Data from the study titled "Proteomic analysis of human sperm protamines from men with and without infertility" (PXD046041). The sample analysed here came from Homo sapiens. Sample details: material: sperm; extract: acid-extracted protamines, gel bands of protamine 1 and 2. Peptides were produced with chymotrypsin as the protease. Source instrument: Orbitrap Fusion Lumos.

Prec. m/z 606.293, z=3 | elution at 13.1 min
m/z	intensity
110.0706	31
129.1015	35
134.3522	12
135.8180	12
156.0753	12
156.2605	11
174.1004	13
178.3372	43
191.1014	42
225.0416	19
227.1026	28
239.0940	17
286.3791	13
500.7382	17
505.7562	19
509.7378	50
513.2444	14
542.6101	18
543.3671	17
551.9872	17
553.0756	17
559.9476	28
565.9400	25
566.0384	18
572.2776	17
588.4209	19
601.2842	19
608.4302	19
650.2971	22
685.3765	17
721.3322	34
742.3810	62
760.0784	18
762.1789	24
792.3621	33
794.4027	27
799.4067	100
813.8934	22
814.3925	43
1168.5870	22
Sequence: ESRAQLGGPEAAKSDETA
Est. probability: 90%
Modified residues: none; Intensity explained: 47%; Bonds covered: 7 of 17; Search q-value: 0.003; Protein: Heat shock protein beta-1 (HSPB1, P04792); Organism: Homo sapiens; Measured neutral mass: 1815.857 Da; Cleavage: one end was not made by the enzyme; Order taken from the database: E1-Q5, L6-G7, P9-E10, K13-E16, T17-A18
Ions assigned: 191.1014: y2; 650.2971: y6; 721.3322: y7; 792.3621: y8; 509.7378: y10^2; 572.2776: b5; 742.3810: b7; 799.4067: b8; 513.2444: b10^2; 813.8934: b16^2; 500.7382: y10-18^2; 227.1026: int. PE; 814.3925: b16^2 M+1